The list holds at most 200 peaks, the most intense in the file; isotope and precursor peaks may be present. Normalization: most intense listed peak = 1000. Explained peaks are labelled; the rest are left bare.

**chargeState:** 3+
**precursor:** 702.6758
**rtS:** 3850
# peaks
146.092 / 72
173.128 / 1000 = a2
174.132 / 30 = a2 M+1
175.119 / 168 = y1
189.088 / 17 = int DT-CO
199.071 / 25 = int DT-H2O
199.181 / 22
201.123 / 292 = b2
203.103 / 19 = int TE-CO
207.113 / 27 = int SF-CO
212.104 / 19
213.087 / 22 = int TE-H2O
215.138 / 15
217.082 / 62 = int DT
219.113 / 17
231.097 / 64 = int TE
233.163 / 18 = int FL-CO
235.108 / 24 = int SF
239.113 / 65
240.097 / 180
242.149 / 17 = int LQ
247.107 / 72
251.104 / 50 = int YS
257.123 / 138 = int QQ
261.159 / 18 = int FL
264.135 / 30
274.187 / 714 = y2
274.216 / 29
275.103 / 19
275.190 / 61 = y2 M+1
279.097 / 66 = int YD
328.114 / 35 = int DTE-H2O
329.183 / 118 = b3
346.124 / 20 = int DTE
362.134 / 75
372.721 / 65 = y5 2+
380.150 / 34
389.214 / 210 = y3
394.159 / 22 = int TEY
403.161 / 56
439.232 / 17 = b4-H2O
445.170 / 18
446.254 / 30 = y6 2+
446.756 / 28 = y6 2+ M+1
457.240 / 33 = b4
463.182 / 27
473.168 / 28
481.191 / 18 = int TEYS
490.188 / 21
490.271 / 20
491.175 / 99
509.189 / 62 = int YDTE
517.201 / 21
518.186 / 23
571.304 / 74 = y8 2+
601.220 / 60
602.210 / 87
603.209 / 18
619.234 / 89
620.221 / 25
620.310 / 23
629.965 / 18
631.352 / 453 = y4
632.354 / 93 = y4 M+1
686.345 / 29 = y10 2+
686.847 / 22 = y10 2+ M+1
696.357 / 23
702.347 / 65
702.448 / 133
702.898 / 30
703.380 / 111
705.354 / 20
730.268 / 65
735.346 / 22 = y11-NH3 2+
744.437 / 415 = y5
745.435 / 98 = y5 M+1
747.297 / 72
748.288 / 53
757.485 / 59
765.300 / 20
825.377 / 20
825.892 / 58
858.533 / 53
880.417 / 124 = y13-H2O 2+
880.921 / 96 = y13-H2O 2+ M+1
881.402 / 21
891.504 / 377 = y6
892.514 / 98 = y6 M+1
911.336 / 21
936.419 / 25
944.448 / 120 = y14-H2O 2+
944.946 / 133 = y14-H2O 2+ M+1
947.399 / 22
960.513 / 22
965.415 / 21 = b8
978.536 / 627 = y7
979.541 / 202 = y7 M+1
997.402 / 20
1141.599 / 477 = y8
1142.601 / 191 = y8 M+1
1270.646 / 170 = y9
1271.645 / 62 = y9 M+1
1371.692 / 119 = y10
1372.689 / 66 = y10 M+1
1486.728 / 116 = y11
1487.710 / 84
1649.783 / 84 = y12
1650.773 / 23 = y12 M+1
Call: SLQQYDTEYSFLK[+114.0429]DVR
Probability: 99%
Modified residues: a diglycine remnant of ubiquitin on K13 | Backbone bonds with an ion: 14 of 15 | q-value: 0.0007 | Protein: E3 ubiquitin-protein ligase RNF213 (Rnf213, E9Q555) | Position in protein: 3307-3322 | Neutral mass: 2105.006 Da | Termini: one end was not made by the enzyme | Stretches of unproven order: S1-L2

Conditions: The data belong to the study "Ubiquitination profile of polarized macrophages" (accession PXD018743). Sample organism: Mus musculus. Sample details: material: macrophages; treatment: interleukin-4; extract: K-ε-GG ubiquitin remnant peptide enrichment. Proteins were proteolysed with trypsin. The instrument was Q Exactive, and the fragmentation method was HCD.